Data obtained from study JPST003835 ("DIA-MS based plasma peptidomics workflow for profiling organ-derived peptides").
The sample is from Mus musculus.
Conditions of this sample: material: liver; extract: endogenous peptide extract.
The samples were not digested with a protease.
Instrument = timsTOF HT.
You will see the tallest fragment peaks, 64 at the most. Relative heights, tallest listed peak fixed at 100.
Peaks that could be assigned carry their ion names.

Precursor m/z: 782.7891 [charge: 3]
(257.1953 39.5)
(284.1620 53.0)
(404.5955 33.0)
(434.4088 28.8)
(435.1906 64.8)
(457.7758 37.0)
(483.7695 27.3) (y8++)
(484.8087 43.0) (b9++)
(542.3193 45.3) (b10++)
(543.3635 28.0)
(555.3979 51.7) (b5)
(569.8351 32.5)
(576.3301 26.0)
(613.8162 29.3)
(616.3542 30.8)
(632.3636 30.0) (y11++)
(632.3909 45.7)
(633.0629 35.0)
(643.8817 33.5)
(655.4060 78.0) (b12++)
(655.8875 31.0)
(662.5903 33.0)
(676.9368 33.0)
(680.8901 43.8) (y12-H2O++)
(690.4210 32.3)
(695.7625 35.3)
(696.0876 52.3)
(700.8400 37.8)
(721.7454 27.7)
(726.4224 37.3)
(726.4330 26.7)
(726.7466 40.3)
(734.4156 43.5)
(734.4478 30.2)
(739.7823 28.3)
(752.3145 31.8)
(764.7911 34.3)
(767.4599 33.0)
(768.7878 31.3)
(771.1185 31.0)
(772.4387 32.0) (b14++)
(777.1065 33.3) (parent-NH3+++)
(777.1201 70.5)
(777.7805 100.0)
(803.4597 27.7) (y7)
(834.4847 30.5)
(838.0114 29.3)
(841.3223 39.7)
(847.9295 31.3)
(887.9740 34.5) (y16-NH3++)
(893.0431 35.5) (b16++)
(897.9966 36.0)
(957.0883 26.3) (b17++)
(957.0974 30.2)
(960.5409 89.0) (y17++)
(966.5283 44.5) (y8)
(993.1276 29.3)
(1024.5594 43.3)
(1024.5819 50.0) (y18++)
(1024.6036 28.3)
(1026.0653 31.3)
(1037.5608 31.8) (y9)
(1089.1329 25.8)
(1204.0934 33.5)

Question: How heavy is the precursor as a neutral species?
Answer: By the relation M = (m/z − 1.00728) × 3, M is 2345.345 Da.

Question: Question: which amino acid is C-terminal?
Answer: That is glutamate (E).

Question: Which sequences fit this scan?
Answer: GIKKKGERADLIAYLKKATNE, 99%

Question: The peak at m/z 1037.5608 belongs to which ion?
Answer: The peak at m/z 1037.5608 is assigned to y9, which represents the last 9 residues (AYLKKATNE), charge 1+.

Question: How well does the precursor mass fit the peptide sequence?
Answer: A theoretical m/z of 782.7883 puts the error at +1.0 ppm.

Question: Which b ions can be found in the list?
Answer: b5, b9, b10, b12, b14, b16 and b17.